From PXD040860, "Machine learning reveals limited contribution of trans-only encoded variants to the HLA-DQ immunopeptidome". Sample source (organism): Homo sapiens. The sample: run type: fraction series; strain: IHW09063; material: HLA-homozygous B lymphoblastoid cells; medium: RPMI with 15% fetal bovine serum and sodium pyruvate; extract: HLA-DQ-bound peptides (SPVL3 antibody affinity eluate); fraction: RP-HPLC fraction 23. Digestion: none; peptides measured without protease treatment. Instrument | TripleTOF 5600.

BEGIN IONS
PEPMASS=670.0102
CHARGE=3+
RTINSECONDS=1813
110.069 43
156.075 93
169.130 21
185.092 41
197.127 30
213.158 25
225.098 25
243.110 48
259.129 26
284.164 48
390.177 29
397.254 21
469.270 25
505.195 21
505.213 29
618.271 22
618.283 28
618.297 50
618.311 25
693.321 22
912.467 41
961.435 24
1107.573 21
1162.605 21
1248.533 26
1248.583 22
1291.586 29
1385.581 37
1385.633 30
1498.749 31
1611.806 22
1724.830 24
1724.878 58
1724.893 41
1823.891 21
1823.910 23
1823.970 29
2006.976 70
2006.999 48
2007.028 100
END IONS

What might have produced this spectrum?
SPVLIIHGTEDEVIDFSH (0.99)

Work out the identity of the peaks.
156.075 -> y1 +H, 243.110 -> y2 +S, 390.177 -> y3 +F, 505.213 -> y4 +D, 618.283 -> y5 +I, 961.435 -> y8 +DEV, 1248.533 -> y11 +GTE, 1385.581 -> y12 +H, 693.321 -> y12^2+, 1611.806 -> y14 +II, 1724.830 -> y15 +L, 1823.910 -> y16 +V, 912.467 -> y16^2+, 185.092 -> b2 +SP, 284.164 -> b3 +V, 397.254 -> b4 +L, 1162.605 -> b11, 225.098 -> y2-H2O, 169.130 -> int PV-CO, 197.127 -> int PV, 213.158 -> int VL, 110.069 -> imm(H)

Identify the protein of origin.
Alpha/beta hydrolase domain-containing protein 17A (ABHD17A, Q96GS6), residues 245 to 262 (other genes whose proteins hold it: 1).

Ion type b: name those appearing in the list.
b2, b3, b4 and b11.